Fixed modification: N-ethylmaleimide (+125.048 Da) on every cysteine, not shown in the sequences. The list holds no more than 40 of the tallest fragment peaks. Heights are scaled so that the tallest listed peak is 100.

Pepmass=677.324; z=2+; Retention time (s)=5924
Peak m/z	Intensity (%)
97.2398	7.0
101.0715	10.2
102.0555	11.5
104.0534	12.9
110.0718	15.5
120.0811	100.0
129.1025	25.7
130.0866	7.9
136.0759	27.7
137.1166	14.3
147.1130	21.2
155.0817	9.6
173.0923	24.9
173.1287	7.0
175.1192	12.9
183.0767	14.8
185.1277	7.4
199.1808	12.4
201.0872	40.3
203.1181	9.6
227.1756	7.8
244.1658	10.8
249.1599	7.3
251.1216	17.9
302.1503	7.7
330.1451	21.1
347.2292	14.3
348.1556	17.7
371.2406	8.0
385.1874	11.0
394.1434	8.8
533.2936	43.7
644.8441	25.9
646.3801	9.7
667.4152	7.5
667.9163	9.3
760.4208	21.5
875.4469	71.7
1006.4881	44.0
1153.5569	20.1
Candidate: EAFMDNIGESLK, probability 99%
Elemental formula: C58H92N14O21S
Backbone bonds with an ion: 8 of 11
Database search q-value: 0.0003
From protein: Nucleosomal histone kinase 1 (ball, Q7KRY6)
Residues whose order the peaks leave open: E1-A2, G8-E9, S10-L11
Labelled peaks: a1 = 102.06, immonium M = 104.05, immonium F = 120.08, y1-H2O = 129.10, y1-NH3 = 130.09, y1 = 147.11, a2 = 173.09, b2-H2O = 183.08, b2 = 201.09, b3-H2O = 330.15, y3 = 347.23, b3 = 348.16, internal FMD = 394.14, y5 = 533.29, y6 = 646.38, y7 = 760.42, y8 = 875.45, y9 = 1006.49, y10 = 1153.56

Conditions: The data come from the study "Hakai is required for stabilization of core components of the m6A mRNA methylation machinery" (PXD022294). Origin (species): Drosophila melanogaster. Sample conditions: strain: S2R+; material: cells; silac mix: Hakai knockdown (heavy) vs lacZ control knockdown (light), forward. Enzyme used for proteolysis: trypsin. MS/MS on Q Exactive Plus, fragmentation by HCD.